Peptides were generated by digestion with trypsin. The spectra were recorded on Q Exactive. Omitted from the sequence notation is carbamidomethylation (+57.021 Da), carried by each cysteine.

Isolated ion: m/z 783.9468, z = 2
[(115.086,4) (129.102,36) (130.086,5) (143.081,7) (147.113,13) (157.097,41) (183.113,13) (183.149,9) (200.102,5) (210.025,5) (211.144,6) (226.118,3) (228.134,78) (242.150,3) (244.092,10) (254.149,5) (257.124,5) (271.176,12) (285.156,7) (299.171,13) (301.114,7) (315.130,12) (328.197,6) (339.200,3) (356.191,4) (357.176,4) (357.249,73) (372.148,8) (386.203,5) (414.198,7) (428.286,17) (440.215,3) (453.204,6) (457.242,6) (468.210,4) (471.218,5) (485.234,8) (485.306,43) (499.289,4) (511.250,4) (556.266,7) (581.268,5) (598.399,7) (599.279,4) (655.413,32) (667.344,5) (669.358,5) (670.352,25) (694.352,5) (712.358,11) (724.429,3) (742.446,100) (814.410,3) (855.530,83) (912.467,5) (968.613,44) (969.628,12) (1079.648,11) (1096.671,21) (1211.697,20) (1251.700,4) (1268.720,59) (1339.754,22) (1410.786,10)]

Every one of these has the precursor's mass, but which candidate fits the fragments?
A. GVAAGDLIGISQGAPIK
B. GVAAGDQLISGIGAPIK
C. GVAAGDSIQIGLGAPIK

B. Ion matches (b and y): 14 for A, 20 for B and 17 for C.

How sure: 0.99
Peak annotations:
int(AA-CO): 115.09
a2: 129.10
y1-NH3: 130.09
int(AA): 143.08
y1: 147.11
b2: 157.10
int(PI-CO): 183.15
int(AAG): 200.10
int(PI): 211.14
int(GAP): 226.12
b3: 228.13
int(QL): 242.15
int(DQ): 244.09
a4: 271.18
b4: 299.17
int(GDQ): 301.11
int(AAGD): 315.13
a5: 328.20
int(IGAP): 339.20
b5: 356.19
int(DQL): 357.18
y3: 357.25
int(AGDQ): 372.15
int(GDQL): 414.20
y4: 428.29
b6-H2O: 453.20
b6: 471.22
y5: 485.31
b7-H2O: 581.27
b7: 599.28
y7: 655.41
b8-H2O: 694.35
b8: 712.36
y8-H2O: 724.43
y8: 742.45
y9: 855.53
y10: 968.61
y11-NH3: 1079.65
y11: 1096.67
y12: 1211.70
y13-NH3: 1251.70
y13: 1268.72
y14: 1339.75
y15: 1410.79